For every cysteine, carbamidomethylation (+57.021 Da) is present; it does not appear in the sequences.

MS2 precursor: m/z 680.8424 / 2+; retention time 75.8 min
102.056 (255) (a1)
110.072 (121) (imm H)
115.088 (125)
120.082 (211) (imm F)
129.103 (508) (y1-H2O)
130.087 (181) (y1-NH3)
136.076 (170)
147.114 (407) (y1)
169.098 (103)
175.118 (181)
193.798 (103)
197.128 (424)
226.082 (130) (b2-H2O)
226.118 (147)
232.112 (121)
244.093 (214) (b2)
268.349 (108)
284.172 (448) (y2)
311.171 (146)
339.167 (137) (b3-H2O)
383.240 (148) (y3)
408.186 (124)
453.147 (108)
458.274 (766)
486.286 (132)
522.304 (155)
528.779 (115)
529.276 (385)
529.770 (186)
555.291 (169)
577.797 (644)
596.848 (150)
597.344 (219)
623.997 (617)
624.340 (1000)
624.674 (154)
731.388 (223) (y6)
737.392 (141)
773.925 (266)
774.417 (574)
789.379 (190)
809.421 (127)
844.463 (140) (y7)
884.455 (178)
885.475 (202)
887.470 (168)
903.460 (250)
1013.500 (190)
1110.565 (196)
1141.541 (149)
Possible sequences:
#1 ENLCLSNFVHK	confident, 99%
PTMs: only the fixed ones; Elemental formula: C59H93N17O18S; Mass error: +7.1 ppm; Matched intensity: 25%; Bond coverage: 6 of 10; Protein: Serine (Or cysteine) peptidase inhibitor, clade B, member 9D (Serpinb9d, Q8BMT0); Position in protein: 308-318; Taxon: Mus musculus; Precursor neutral mass: 1359.670 Da; Order not fixed by the main ion series: E1-N2, L3-C4, S6-F8

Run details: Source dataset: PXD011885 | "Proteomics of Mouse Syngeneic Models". Biological source: Mus musculus. Ten commonly used mouse syngeneic tumor models were characterised by proteomics, alongside genomics and transcriptomics, to compare them with human tumors for immuno-oncology model selection. Cells grown in vitro and tumors grown in immunocompetent strain-matched mice were split into membrane-enriched and soluble fractions. These runs are membrane fractions, one per model. Conditions of this sample: strain: RENCA; tumor type: renal cancer; extract: membrane-enriched fraction. The enzyme used for digestion was trypsin. These are HCD spectra acquired on Q Exactive.